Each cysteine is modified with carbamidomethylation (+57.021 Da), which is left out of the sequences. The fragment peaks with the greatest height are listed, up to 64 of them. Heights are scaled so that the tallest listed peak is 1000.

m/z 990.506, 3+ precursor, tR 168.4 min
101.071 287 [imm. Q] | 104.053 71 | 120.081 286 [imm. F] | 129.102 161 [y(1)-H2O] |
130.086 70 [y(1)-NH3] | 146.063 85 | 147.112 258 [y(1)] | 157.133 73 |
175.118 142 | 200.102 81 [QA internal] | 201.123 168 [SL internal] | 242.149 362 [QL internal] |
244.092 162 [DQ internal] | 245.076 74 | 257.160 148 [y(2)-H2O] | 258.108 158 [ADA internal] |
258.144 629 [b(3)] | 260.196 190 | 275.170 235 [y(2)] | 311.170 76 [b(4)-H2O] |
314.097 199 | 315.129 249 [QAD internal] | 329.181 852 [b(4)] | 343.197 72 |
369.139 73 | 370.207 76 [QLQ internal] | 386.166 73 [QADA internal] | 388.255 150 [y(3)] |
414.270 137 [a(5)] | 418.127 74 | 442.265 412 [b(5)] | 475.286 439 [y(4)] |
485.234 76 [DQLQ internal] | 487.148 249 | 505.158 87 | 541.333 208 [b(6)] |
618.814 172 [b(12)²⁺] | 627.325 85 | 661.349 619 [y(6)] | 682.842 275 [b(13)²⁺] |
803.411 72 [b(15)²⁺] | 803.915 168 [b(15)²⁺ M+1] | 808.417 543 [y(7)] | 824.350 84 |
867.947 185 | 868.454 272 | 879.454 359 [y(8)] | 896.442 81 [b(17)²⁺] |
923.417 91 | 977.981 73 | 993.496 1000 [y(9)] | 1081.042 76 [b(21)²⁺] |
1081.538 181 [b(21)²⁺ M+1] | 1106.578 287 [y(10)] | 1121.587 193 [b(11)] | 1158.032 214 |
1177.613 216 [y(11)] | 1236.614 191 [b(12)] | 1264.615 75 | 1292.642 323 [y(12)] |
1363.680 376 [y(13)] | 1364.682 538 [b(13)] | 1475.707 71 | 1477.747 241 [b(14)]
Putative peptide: SGLAIVSQHDLDQLQADAINAFGESLQK isolated at M+1, probability 0.90
Modifications: none
Calculated mass: 2967.4938 Da
Cleavages seen: 20 of 27
Species: Homo sapiens

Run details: The analysed material came from Homo sapiens. Conditions of this sample: method: strong cation exchange fractionation; extract: strong cation exchange peptide fraction; fraction: SCX fraction 5. Enzymatic digestion was performed using trypsin. Fragmentation was carried out by HCD.